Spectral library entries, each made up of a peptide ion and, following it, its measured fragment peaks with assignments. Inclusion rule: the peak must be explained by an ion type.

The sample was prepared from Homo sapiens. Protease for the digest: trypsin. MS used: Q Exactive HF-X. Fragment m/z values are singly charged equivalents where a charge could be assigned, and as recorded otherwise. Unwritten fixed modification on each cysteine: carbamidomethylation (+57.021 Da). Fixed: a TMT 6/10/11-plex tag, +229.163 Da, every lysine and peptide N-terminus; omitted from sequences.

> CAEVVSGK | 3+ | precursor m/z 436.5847
102.0549 [6] <imm E>
117.0657 [2] <int(SG-CO)>
145.0606 [1] <int(SG)>
159.1129 [2] <int(VS-CO)>
187.1078 [2] <int(VS)>
230.1702 [26] <cleaved tag>
260.6684 [1] <y3++>
362.2050 [3] <a1>
376.2755 [17] <y1>
390.2006 [13] <b1>
433.2438 [5] <a2>
433.2971 [39] <y2>
461.2378 [21] <b2>
502.3177 [2] <y3-H2O>
520.3292 [67] <y3>
562.2858 [17] <a3>
590.2806 [100] <b3>
619.3975 [9] <y4>
661.3541 [9] <a4>
689.3492 [37] <b4>
788.4170 [3] <b5>
Posterior probability: 0.99

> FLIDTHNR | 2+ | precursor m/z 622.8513
110.0713 [44] <imm H>
112.0870 [6] <imm R-NH3>
120.0808 [20] <imm F>
158.0925 [9] <y1-NH3>
175.1191 [50] <y1>
230.1703 [100] <cleaved tag>
377.2380 [7] <b1>
490.3218 [7] <b2>
527.2685 [19] <y4>
718.4346 [15] <b4>
868.4653 [5] <y7>
1244.7006 [41] <parent>
Posterior probability: 0.85

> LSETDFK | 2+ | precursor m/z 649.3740
102.0549 [2] <imm E>
120.0807 [4] <imm F>
230.1702 [100] <cleaved tag>
315.2592 [14] <a1>
343.2542 [18] <b1>
376.2756 [35] <y1>
402.2903 [3] <a2>
430.2863 [10] <b2>
523.3445 [31] <y2>
531.3347 [3] <a3>
559.3293 [8] <b3>
632.3787 [2] <a4>
638.3721 [4] <y3>
660.3766 [3] <b4>
739.4188 [7] <y4>
775.4036 [27] <b5>
868.4603 [3] <y5>
922.4708 [3] <b6>
955.4941 [16] <y6>
Posterior probability: 0.99

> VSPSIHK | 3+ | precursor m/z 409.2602
110.0712 [78] <imm H>
230.1701 [46] <cleaved tag>
301.2433 [4] <a1>
329.2368 [11] <b1>
359.2489 [3] <y1-NH3>
376.2756 [100] <y1>
398.2598 [3] <b2-H2O>
416.2705 [23] <b2>
495.3246 [1] <y2-H2O>
513.3347 [76] <y2>
572.3597 [11] <a4>
582.3450 [7] <b4-H2O>
600.3538 [25] <b4>
626.4186 [6] <y3>
685.4446 [9] <a5>
713.4407 [5] <b5>
810.5021 [2] <y5>
897.5356 [1] <y6>
1225.7683 [3] <parent>
Posterior probability: 0.95

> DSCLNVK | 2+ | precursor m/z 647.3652
230.1703 [33] <cleaved tag>
345.1969 [11] <b1>
376.2757 [15] <y1>
404.2339 [2] <a2>
432.2292 [3] <b2>
475.3440 [5] <y2>
564.2648 [3] <a3>
589.3870 [6] <y3>
592.2598 [6] <b3>
677.3486 [3] <a4>
702.4714 [3] <y4>
705.3436 [5] <b4>
791.3922 [1] <a5>
819.3866 [14] <b5>
862.4980 [3] <y5>
890.4626 [3] <a6>
918.4551 [7] <b6>
949.5341 [7] <y6>
1293.7214 [100] <parent>
Posterior probability: 0.99